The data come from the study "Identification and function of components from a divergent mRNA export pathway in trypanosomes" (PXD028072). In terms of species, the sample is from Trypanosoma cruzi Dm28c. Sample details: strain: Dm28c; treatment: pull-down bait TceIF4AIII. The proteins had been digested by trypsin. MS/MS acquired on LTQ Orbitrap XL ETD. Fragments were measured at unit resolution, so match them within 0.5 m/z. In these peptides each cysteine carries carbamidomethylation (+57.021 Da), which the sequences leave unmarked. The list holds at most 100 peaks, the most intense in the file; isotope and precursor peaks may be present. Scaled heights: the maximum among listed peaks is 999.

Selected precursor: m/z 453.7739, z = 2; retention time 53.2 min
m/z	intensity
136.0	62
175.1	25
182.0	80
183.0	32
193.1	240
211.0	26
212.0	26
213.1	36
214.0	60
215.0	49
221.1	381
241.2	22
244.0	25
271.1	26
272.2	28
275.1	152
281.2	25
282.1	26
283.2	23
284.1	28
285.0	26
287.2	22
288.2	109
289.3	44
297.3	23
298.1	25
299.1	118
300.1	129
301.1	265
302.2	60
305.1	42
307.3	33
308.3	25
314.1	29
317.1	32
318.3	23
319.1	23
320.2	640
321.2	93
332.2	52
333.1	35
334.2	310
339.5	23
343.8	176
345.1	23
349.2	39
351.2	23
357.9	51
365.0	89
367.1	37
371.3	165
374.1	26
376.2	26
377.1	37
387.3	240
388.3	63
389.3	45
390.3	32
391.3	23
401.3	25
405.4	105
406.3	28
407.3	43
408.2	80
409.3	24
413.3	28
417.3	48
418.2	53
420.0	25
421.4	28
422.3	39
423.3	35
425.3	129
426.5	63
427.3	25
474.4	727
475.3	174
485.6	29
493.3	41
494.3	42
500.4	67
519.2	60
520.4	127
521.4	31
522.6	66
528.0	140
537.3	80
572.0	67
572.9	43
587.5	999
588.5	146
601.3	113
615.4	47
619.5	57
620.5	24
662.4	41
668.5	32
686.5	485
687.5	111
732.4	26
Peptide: SAFLTVIR
ID confidence: more likely than not, 70%
Precursor neutral mass: 905.533 Da
Fragment matches:
301.1,y_5(2+)
387.3,y_3
520.4,b_5
601.3,y_5 or b_6-18
288.2,y_2 or b_3-18
388.3,y_3 13C
619.5,b_6
521.4,b_5 13C
732.4,b_7
175.1,y_1
620.5,b_6 13C